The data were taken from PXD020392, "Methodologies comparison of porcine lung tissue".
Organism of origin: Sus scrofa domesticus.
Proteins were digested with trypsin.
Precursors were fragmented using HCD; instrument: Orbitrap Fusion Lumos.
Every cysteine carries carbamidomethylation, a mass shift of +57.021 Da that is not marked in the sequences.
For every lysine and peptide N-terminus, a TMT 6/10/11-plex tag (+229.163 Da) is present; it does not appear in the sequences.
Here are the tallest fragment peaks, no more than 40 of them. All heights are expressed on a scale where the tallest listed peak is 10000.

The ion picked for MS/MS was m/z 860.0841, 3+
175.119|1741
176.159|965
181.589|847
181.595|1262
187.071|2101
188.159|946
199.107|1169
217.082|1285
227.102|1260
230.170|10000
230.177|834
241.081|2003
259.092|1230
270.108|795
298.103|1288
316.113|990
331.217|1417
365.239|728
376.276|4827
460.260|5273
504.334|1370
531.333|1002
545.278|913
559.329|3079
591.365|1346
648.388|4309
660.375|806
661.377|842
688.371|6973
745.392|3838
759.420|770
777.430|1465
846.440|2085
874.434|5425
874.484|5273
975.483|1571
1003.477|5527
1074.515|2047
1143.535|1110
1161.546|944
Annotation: 376.276 (y1 +K); 504.334 (y2 +Q); 591.365 (y3 +S); 648.388 (y4 +G); 777.430 (y5 +E); 874.484 (y6 +P); 331.217 (b1 +T); 460.260 (b2 +E); 559.329 (b3 +V); 688.371 (b4 +E); 745.392 (b5 +G); 874.434 (b6 +E); 1003.477 (b7 +E); 1074.515 (b8 +A); 1161.546 (b9 +S); 759.420 (y5-H2O); 1143.535 (b9-H2O); 531.333 (a3); 660.375 (a4); 846.440 (a6); 975.483 (a7); 187.071 (internal EG); 199.107 (internal EP-CO); 217.082 (internal SE); 227.102 (internal EP); 241.081 (internal EE-H2O); 259.092 (internal EE); 298.103 (internal EGE-H2O); 316.113 (internal EGE); 230.170 (tag ion)
First choice: TEVEGEEASEEGVEPEGSQK
How sure: very strong, 99%
Formula: C101[13C]8H174N24[15N]2O45; Error: -1.2 ppm; Share of listed intensity explained: 89%; Cleavages seen: 15 of 19; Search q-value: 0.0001